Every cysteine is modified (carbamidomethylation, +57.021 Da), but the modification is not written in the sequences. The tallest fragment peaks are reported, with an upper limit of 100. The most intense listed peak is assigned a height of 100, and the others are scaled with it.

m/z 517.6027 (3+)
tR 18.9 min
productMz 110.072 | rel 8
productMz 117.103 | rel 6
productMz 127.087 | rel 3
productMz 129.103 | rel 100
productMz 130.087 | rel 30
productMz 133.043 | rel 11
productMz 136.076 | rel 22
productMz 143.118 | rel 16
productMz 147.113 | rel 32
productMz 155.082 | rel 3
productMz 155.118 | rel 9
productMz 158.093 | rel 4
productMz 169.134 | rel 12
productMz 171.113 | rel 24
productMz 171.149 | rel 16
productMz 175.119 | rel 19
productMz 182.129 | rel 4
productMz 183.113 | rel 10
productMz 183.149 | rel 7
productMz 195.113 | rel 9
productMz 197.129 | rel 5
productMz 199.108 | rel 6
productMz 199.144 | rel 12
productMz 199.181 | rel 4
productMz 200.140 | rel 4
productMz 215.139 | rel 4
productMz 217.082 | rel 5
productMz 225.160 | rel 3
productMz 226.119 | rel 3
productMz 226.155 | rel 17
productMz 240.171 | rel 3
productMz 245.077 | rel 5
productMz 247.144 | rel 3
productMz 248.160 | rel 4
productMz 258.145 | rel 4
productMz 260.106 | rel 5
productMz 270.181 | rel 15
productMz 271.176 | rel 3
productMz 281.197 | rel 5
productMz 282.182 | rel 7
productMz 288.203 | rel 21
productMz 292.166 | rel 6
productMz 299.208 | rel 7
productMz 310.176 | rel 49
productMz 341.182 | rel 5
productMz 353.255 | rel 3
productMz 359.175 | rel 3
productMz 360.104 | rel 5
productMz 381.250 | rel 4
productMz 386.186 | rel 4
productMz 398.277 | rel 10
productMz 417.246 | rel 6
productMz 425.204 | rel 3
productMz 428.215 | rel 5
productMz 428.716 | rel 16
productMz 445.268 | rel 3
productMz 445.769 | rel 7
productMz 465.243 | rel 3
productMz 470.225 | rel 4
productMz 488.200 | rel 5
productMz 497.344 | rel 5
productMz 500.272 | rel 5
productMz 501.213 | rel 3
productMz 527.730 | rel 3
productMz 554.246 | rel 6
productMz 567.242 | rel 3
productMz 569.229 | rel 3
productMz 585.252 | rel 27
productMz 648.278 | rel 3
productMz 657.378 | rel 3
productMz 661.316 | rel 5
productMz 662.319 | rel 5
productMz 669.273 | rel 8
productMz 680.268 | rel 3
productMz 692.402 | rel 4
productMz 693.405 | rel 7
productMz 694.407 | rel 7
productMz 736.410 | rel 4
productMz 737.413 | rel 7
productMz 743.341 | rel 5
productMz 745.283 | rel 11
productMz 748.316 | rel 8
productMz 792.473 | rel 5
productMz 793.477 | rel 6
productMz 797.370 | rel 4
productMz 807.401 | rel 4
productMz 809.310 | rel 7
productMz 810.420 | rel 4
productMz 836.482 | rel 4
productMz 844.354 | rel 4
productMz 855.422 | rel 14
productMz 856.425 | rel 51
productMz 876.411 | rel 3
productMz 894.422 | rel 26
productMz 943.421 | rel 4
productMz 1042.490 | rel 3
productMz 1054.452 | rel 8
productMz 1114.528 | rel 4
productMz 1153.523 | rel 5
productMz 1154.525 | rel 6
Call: KAVVVCPKDEDYK
Conf.: high, 99%
Not ruled out: none close
Modifications: only the fixed ones
Monoisotopic mass: 1549.7810 Da
Mass error: +3.4 ppm
Protein: Heterogeneous nuclear ribonucleoprotein U (Hnrnpu, Q8VEK3)
Protein's organism: Mus musculus
Measured neutral mass: 1549.786 Da
Order not shown by the fragments: K1-A2
Peak annotations: y1 = 147.113, y2 = 310.176, y3 = 425.204, y4 = 554.246, y5 = 669.273, y6 = 797.370, y7 = 894.422, y8 = 1054.452, y8^2 = 527.730, y9 = 1153.523, b2 = 200.140, b3 = 299.208, b4 = 398.277, b5 = 497.344, b6 = 657.378, y1-H2O = 129.103, y1-NH3 = 130.087, y2-H2O = 292.166, y7-H2O = 876.411, b2-H2O = 182.129, b2-NH3 = 183.113, b3-H2O = 281.197, b3-NH3 = 282.182, b4-NH3 = 381.250, b5-H2O^2 = 240.171, internal-AVV = 270.181, internal-PKD = 341.182, internal-VVC = 359.175, internal-DED = 360.104, internal-CPK = 386.186, internal-PKDE = 470.225, internal-KDED = 488.200, internal-CPKD = 501.213, internal-PKDED = 585.252, internal-PKDEDY = 748.316, C(cam) immonium = 133.043, Y immonium = 136.076, y9+i = 1154.525

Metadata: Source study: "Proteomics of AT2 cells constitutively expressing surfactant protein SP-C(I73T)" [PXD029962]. The sample analysed here came from Mus musculus. Proteomic comparison of isolated lung alveolar type 2 cells from postnatal day 21 mice. Mice carry the surfactant protein C I73T knock-in mutation, with or without AT2-specific Emc3 deletion, and are compared with controls. The aim is to see how Emc3 loss changes the proteome altered by the mutation. Digestion was done with trypsin. The measurements used Q Exactive HF as the mass spectrometer and HCD for fragmentation.